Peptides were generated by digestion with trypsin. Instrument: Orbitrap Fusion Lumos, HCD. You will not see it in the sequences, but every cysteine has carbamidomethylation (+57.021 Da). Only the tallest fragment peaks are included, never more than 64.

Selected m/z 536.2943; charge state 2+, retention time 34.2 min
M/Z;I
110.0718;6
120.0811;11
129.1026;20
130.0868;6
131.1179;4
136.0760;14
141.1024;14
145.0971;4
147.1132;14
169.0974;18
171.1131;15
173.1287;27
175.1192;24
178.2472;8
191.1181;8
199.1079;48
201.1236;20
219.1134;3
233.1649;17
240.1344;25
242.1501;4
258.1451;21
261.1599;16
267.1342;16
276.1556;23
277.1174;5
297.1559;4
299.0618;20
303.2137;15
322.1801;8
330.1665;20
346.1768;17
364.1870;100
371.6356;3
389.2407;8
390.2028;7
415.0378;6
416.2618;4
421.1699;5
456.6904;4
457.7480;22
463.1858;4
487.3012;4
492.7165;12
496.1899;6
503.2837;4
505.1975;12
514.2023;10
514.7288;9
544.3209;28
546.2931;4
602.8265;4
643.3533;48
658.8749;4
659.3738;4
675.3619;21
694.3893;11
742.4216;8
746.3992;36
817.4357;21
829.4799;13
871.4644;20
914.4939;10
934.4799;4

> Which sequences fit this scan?
TVEVPAGDKR
Confidence: very high, 99%
Other contenders: nothing close

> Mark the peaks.
173.1287 a2, 175.1192 y1, 201.1236 b2, 303.2137 y2, 322.1801 y6²⁺, 330.1665 b3, 643.3533 y6, 742.4216 y7, 871.4644 y8